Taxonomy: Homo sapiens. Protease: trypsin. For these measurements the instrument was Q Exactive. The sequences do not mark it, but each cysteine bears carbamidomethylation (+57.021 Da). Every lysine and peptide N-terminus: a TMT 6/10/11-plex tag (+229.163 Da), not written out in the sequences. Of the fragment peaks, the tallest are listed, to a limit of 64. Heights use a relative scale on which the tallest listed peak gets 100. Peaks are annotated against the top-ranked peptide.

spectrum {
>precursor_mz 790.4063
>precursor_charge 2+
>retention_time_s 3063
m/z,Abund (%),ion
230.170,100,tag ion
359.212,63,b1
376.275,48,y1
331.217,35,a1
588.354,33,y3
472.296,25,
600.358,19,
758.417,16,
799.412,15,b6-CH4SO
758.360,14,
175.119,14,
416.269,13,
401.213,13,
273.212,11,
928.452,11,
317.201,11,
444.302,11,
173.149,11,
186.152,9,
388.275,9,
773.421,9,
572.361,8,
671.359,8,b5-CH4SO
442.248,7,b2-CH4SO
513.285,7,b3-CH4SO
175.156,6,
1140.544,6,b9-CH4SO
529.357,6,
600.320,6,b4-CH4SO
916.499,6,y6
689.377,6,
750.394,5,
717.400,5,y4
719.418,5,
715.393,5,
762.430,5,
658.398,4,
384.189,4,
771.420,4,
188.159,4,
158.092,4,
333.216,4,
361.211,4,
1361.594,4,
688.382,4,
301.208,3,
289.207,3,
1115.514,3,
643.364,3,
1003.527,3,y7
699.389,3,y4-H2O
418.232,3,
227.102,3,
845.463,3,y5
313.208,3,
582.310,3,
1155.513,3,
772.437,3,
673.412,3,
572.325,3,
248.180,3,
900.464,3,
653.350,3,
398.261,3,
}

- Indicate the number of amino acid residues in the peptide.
  Length: 10 residues.

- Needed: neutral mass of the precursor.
  Applying (m/z − 1.00728) × 2 yields 1578.798 Da.

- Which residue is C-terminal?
  Lysine, symbol K.

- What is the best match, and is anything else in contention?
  {"EM[Oxidation]ASAQEPDK": "confident, 99%"}

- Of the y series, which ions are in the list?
  y1, y3, y4, y5, y6 and y7.

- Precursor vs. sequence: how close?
  That is an error of +1.0 ppm, since the calculated m/z is 790.4055.